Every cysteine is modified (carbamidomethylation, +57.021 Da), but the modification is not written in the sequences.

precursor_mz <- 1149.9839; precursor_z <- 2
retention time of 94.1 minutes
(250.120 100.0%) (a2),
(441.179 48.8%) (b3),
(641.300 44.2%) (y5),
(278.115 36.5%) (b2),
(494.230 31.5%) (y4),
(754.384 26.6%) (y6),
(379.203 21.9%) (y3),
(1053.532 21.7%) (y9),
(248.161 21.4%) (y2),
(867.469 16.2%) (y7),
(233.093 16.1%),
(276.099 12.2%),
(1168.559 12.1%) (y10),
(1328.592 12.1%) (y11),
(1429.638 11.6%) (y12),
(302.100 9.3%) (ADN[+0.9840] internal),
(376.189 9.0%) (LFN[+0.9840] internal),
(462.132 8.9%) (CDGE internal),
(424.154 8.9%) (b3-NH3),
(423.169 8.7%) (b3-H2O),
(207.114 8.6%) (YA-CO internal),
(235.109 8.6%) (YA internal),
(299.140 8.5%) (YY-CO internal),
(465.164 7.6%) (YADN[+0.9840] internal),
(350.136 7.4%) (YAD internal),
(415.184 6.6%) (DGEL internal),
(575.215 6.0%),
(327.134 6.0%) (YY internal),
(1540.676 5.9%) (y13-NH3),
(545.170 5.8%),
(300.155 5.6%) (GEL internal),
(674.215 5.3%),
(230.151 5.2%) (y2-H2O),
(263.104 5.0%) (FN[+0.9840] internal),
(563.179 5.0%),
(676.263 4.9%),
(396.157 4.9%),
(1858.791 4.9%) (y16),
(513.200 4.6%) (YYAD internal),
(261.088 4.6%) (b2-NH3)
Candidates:
1. NYYADN[+0.9840]QTCDGELLFN[+0.9840]MTK [0.60]
2. NYYADNQ[+0.9840]TCDGELLFN[+0.9840]MTK [0.15]

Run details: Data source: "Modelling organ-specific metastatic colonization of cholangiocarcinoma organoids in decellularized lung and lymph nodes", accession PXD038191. The origin of the sample is Homo sapiens. Experimental condition: material: decellularized lung tissue. The peptides result from digestion with trypsin. How were the spectra acquired? On Orbitrap Fusion Lumos, using HCD.